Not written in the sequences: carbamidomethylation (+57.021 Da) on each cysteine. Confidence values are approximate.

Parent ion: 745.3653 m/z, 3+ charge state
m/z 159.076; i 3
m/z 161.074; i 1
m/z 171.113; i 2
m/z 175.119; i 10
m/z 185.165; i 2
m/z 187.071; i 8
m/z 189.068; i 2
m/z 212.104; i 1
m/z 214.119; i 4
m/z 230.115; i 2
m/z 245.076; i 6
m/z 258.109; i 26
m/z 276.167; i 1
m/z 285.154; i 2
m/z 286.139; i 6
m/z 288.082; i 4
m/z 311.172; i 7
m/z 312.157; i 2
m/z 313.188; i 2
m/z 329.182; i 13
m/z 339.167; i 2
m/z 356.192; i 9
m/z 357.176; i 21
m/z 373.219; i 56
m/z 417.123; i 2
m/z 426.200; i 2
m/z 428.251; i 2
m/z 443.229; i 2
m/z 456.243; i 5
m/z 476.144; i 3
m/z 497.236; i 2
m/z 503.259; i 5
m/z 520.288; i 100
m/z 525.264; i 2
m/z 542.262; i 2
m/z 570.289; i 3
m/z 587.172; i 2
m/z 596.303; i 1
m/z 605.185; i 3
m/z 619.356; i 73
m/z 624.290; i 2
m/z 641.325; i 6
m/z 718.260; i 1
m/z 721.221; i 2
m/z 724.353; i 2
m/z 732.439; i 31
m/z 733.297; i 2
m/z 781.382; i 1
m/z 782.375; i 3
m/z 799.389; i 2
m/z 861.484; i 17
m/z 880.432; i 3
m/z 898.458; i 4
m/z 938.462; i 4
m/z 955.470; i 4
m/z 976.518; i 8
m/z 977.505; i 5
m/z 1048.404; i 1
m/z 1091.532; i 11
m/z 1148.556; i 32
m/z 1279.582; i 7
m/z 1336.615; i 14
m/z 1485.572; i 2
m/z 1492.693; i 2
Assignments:
520.288 y4
619.356 y5
373.219 y3
1148.556 y10
732.439 y6
258.109 b3
357.176 b4
861.484 y7
1336.615 y12
329.182 a4
1091.532 y9
175.119 y1
356.192 y3-NH3
976.518 y8
187.071 b2
1279.582 y11
286.139 int. DAV
245.076 int. DE
641.325 b7
503.259 y4-NH3
456.243 b5
955.470 b11
214.119 int. VN
288.082 int. GDD
938.462 b11-NH3
898.458 b10
782.375 b9-NH3
570.289 b6
159.076 a2
428.251 a5
724.353 b8-H2O
1492.693 y14
799.389 b9
417.123 int. GDDE
339.167 b4-H2O
624.290 b7-NH3
313.188 int. VVN
230.115 a3
171.113 int. AV
285.154 int. VNA
189.068 int. GM
276.167 y2
781.382 b9-H2O
161.074 int. GM-CO
Peptide call: ADAVVNATGVGMGDDELVFPTR [0.99]
Error: +2.5 ppm
Protein match: FAD dependent oxidoreductase domain-containing protein (SMACR_02862, A0A8S8ZS38)
Residues whose order the peaks leave open: A1-D2

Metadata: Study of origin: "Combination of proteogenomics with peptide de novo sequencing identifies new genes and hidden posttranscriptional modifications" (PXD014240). The sample is from Sordaria macrospora. Sample details: strain: R19027 (wild type); genotype: wild type; genome: PRJNA391581; material: mycelium; time: 7 days; medium: BMM liquid medium; method: trypsin digestion, pH 8. Proteins were cut into peptides with trypsin.